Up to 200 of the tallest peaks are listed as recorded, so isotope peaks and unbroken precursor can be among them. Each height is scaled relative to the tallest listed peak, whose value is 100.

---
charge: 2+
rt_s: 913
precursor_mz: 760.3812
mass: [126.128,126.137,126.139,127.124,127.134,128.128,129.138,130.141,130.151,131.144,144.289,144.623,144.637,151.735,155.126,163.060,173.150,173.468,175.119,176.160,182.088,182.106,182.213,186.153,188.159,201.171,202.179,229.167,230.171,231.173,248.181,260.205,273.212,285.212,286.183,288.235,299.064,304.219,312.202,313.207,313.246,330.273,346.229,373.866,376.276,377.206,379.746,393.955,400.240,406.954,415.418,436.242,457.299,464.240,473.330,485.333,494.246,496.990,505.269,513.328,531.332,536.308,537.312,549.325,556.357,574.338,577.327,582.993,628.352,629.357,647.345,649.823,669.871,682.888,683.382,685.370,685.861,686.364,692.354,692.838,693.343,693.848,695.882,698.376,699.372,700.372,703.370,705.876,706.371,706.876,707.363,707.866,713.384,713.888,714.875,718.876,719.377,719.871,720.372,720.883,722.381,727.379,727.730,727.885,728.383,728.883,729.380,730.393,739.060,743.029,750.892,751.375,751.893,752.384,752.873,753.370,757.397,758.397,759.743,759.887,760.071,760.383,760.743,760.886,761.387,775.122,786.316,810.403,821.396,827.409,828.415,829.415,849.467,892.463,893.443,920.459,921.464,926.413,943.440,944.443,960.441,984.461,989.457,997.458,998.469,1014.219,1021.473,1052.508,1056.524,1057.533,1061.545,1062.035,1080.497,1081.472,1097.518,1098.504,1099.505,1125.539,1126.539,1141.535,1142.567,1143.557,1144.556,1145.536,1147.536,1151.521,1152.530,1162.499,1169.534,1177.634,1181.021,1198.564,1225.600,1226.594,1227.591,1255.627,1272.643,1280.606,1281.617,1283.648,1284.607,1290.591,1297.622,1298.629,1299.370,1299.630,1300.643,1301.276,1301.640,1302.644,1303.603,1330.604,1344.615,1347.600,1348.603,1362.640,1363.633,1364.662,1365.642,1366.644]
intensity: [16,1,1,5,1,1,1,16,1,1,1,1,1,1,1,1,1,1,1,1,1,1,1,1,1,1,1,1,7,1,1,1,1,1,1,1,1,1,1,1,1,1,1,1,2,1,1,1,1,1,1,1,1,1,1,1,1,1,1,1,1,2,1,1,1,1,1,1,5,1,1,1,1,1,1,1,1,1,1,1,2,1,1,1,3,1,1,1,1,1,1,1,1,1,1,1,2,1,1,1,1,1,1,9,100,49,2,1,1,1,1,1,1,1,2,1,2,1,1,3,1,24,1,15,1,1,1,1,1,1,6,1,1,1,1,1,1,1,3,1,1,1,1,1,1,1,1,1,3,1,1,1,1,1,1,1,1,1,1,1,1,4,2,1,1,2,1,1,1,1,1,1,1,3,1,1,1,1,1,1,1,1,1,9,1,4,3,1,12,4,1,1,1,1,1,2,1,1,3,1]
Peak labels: {"376.276": "y1 +K[TMT6plex]", "536.308": "y2 +C[Carbamidomethyl]", "699.372": "y3 +Y", "828.415": "y4 +E", "943.440": "y5 +D", "1056.524": "y6 +L", "1143.557": "y7 +S", "377.206": "b1 +[TMT6plex]-M[Oxidation]", "464.240": "b2 +S", "577.327": "b3 +L", "692.354": "b4 +D", "821.396": "b5 +E", "984.461": "b6 +Y", "810.403": "y4-H2O", "926.413": "y5-NH3", "1125.539": "y7-H2O", "1126.539": "y7-NH3", "400.240": "b2-CH4SO", "513.328": "b3-CH4SO", "628.352": "b4-CH4SO", "757.397": "b5-CH4SO", "920.459": "b6-CH4SO", "436.242": "a2", "549.325": "a3", "728.383": "precursor-CH4SO 2+", "751.375": "precursor-H2O 2+", "760.383": "precursor 2+", "230.171": "whole tag", "126.128": "reporter", "126.137": "reporter", "127.124": "reporter", "127.134": "reporter", "128.128": "reporter", "129.138": "reporter", "130.141": "reporter", "131.144": "reporter", "231.173": "whole tag isotope", "537.312": "y2 isotope", "629.357": "b4-CH4SO isotope", "700.372": "y3 isotope", "728.883": "precursor-CH4SO 2+ isotope", "729.380": "precursor-CH4SO 2+ 2nd isotope", "758.397": "b5-CH4SO isotope", "760.886": "precursor 2+ isotope", "761.387": "precursor 2+ 2nd isotope", "829.415": "y4 isotope", "921.464": "b6-CH4SO isotope", "944.443": "y5 isotope", "1057.533": "y6 isotope", "1144.556": "y7 isotope"}
Top hit: [TMT6plex]-M[Oxidation]SLDEYC[Carbamidomethyl]K[TMT6plex]
Assignment confidence: 0.90
Elemental formula: C59[13C]8H108N12[15N]2O21S2
Calculated monoisotopic mass: 1518.7464 Da
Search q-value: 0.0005
Taxon: Chlamydomonas reinhardtii
Residues the ladder does not order: none

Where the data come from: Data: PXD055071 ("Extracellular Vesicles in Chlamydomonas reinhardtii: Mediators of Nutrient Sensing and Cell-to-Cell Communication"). The analysed material came from Chlamydomonas reinhardtii. Experimental condition: material: extracellular vesicles from culture medium. Peptides were generated by digestion with trypsin. The measurements used Orbitrap Fusion as the mass spectrometer and HCD for fragmentation.